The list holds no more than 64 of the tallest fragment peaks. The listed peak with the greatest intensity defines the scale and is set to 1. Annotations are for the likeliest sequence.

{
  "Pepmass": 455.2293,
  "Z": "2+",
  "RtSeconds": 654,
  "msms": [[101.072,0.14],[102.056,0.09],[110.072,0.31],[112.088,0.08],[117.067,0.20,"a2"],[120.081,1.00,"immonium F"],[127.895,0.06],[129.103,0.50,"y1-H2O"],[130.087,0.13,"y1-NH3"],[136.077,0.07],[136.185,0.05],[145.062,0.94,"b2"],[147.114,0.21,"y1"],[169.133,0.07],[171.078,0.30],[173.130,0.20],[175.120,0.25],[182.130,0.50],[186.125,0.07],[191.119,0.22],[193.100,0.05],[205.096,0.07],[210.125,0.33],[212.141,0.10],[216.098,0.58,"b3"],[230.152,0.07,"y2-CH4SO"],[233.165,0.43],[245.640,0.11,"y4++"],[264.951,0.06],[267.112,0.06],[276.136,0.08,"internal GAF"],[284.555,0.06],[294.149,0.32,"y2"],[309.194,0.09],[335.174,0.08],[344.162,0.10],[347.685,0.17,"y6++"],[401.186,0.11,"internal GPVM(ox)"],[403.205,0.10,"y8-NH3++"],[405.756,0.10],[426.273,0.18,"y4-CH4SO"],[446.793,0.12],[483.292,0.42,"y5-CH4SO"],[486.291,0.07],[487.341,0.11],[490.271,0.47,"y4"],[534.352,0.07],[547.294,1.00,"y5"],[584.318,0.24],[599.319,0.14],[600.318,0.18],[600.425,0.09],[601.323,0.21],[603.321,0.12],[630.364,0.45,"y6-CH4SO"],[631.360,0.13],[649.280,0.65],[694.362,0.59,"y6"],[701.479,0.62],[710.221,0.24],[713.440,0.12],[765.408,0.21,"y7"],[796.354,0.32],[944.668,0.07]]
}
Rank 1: SGAFGPVM(ox)K
How sure: secure, 99%
Lower-ranked matches: none found
Mods: oxidation on M8
Chemical formula: C40H64N10O12S
Precursor error: +1.6 ppm
Bonds covered: 6 of 8
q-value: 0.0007
Protein's organism: Acididesulfobacillus acetoxydans
Measured neutral mass: 908.444 Da

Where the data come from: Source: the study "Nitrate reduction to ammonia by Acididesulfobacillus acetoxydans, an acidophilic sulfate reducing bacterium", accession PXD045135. Origin (species): Acididesulfobacillus acetoxydans. Proteins were subjected to digestion with trypsin. Instrument: Orbitrap Exploris 480, HCD.